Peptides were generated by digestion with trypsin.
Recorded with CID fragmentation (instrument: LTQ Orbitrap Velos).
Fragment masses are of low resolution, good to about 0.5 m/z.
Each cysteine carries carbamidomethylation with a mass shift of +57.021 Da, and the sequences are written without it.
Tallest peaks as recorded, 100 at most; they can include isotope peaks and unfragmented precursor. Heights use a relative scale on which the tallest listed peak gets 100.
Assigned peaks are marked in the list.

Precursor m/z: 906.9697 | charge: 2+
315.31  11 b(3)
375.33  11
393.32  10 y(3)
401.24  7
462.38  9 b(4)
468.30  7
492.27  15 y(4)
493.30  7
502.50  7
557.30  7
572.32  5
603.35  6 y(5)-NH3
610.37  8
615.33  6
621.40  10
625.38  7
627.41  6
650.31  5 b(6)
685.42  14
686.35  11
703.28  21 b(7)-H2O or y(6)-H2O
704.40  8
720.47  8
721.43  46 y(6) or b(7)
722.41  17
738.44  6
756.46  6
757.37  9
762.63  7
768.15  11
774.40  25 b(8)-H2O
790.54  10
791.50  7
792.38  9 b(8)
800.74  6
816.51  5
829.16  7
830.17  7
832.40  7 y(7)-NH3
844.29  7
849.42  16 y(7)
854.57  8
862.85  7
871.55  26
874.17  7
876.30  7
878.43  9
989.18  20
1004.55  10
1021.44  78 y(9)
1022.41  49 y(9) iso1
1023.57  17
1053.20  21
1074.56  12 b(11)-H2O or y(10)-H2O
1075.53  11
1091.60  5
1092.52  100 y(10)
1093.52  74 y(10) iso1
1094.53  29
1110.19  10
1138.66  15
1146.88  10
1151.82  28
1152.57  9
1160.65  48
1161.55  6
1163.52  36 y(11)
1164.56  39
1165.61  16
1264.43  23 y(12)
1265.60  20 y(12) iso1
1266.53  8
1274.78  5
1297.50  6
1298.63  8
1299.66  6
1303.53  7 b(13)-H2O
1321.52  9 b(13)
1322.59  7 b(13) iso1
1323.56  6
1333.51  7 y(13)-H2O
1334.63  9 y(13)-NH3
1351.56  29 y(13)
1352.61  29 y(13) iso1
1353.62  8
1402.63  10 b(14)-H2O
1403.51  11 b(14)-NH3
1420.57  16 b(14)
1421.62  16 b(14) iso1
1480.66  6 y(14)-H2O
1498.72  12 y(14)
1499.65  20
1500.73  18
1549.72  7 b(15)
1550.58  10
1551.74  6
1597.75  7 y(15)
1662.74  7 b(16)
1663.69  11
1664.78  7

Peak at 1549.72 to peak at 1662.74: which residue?
The gap amounts to 113.02; the matching residue is leucine or isoleucine (L/I) at residue mass 113.08.

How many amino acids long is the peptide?
A total of 17 residues.

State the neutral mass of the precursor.
1811.925 Da, where the mass equals 2 times (m/z − 1.00728).

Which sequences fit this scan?
#1 SQVFSTAADGQTQVEIK(+4.03) | near certain, 99%

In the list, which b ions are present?
b3, b4, b6, b8, b13, b14, b15 and b16.

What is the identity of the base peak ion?
m/z 1092.52, ion y(10), the last 10 residues (ADGQTQVEIK), charge 1+.

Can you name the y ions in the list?
y3, y4, y7, y9, y10, y11, y12, y13, y14 and y15.